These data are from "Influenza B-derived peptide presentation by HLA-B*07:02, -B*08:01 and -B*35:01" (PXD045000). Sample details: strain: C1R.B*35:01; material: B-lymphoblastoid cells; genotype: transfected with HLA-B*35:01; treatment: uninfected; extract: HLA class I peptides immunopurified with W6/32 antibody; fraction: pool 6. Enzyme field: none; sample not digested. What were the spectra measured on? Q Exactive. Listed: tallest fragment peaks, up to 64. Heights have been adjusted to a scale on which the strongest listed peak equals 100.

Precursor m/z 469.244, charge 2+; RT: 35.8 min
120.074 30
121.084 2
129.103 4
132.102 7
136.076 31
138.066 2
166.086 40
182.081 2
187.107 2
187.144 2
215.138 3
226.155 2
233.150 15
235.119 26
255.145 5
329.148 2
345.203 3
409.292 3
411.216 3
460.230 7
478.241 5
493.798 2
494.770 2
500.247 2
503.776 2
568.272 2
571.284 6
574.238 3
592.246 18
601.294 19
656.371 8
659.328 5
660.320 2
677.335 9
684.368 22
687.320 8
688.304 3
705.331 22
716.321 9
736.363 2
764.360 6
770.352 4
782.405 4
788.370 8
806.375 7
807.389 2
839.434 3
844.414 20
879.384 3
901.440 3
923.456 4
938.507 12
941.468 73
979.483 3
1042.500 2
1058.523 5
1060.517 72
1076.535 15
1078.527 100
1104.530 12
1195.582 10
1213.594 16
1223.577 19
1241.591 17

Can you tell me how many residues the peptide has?
It contains 9 residues.

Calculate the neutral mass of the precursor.
Taking the proton mass 1.00728 off the m/z and then multiplying by 2 gives 936.473 Da.

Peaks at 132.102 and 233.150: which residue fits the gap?
Difference 101.048, in line with threonine (T) (residue mass 101.048).

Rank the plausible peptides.
HPADNGLTL (confidence 99%)

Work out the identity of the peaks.
132.102: y1
233.150: y2
235.119: b2
592.246: b6
705.331: b7
806.375: b8
215.138: y2-18
782.405: y8-18
574.238: b6-18
687.320: b7-18
688.304: b7-17
788.370: b8-18
677.335: a7

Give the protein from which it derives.
Coiled-coil domain-containing protein 186 (CCDC186, Q7Z3E2), residues 838 to 846.

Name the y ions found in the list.
y1 and y2.

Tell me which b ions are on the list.
b2, b6, b7 and b8.